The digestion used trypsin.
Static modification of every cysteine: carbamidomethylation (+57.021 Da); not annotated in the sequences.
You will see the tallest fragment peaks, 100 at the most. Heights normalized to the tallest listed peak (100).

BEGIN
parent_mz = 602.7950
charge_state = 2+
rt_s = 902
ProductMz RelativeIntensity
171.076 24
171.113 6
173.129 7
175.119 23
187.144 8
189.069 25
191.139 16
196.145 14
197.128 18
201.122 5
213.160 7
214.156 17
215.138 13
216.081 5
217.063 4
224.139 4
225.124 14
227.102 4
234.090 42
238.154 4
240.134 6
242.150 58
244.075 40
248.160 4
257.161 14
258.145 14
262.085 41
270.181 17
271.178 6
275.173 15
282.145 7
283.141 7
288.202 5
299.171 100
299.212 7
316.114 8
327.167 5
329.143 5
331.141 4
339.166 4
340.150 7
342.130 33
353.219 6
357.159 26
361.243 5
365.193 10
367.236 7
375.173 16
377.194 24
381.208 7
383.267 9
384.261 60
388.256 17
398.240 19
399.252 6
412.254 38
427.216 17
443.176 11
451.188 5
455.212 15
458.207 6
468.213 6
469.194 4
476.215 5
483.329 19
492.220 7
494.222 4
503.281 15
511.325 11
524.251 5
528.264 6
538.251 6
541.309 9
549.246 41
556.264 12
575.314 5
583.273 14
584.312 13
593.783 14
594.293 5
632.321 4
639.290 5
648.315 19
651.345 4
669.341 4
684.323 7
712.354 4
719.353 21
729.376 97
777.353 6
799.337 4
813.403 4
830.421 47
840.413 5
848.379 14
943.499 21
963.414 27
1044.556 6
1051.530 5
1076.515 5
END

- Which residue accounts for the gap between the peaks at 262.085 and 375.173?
  The separation is 113.088, consistent with leucine or isoleucine (L/I) at residue mass 113.084.

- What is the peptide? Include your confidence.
  CTLTPEDIQK
Confidence: confident, 99%

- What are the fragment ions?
  a2 at 234.09 | b2-H2O at 244.08 | y2-H2O at 257.16 | y2-NH3 at 258.15 | b2 at 262.09 | y2 at 275.17 | internal PED at 342.13 | b3-H2O at 357.16 | y6^2 at 365.19 | b3 at 375.17 | y3 at 388.26 | internal TPED at 443.18 | internal PEDI at 455.21 | b4-H2O at 458.21 | b4 at 476.22 | y4 at 503.28 | internal PEDIQ at 583.27 | parent-H2O^2 at 593.78 | parent-NH3^2 at 594.29 | y5 at 632.32 | y6-NH3 at 712.35 | y6 at 729.38 | b7-H2O at 799.34 | y7-NH3 at 813.40 | y7 at 830.42 | y8 at 943.50 | y9 at 1044.56

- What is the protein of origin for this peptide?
  Histone H2B subacrosomal variant-like (LOC101672279, A0A8U0N2F6, Mustela putorius), residues 85 to 94 (not unique: other genes encoding it, 2).

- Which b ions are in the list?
  b2, b3 and b4.

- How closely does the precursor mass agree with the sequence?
  The calculated m/z equals 602.7975; accordingly, the error equals -4.2 ppm.

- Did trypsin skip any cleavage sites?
  There are none.